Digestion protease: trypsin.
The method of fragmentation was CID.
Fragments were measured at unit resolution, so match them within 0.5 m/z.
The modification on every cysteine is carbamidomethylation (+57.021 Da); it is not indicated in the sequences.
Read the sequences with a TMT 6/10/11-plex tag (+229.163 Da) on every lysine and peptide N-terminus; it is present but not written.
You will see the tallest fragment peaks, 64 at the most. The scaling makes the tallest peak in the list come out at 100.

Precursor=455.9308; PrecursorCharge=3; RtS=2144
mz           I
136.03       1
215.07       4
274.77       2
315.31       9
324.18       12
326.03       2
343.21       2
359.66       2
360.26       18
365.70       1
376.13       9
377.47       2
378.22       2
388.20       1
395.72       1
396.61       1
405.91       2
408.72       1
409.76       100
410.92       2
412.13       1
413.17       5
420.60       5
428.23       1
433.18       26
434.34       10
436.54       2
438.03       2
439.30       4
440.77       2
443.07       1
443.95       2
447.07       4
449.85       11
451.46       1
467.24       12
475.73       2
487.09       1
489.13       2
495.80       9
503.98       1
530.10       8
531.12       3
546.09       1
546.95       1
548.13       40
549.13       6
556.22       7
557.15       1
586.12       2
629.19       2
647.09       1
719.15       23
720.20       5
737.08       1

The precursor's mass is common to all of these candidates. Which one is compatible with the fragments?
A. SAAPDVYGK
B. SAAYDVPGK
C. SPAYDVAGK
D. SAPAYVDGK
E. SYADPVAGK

Choice D, SAPAYVDGK.

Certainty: 99%
Ion assignments: [(315.31, "y(4)-H2O 2+"), (324.18, "y(4) 2+"), (360.26, "b(5) 2+"), (376.13, "y(1)"), (405.91, "y(5) 2+"), (409.76, "b(6) 2+"), (433.18, "y(2)"), (434.34, "y(2) 13C"), (449.85, "parent-H2O 3+"), (467.24, "b(7) 2+ or b(3)-H2O"), (495.80, "b(8) 2+"), (530.10, "y(3)-H2O"), (531.12, "y(3)-H2O 13C"), (548.13, "y(3)"), (549.13, "y(3) 13C"), (556.22, "b(4)"), (557.15, "b(4) 13C"), (719.15, "b(5)"), (720.20, "b(5) 13C")]